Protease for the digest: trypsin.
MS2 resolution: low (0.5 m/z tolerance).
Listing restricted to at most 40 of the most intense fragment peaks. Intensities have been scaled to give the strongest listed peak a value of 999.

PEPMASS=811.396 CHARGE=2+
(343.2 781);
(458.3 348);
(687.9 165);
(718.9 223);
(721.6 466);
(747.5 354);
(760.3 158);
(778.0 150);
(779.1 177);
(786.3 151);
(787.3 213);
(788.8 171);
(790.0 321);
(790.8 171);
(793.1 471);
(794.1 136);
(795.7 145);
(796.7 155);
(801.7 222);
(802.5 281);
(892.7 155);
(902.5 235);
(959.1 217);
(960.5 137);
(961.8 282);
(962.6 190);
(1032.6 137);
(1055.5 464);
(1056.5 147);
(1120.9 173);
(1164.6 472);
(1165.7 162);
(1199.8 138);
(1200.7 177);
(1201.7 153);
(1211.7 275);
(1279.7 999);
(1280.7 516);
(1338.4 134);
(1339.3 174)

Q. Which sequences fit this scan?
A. KGPQGVGYYVDDPAR 0.99

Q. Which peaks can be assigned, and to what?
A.
1279.7,b12
343.2,y3
1280.7,b12 isotope
1164.6,b11
1055.5,y9
747.5,y14(2+)
458.3,y4
802.5,p-H2O(2+)
1211.7,y11
718.9,y13(2+)
1165.7,b11 isotope
1056.5,y9 isotope
1032.6,b10-NH3

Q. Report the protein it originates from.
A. Polyglutamine-binding protein 1 (CHLRE_12g527600v5, A0A2K3D4K7), residues 408 to 422.

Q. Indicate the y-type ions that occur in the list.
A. y3, y4, y9, y11, y13 and y14.

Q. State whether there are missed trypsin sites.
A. Yes, 1: after K1.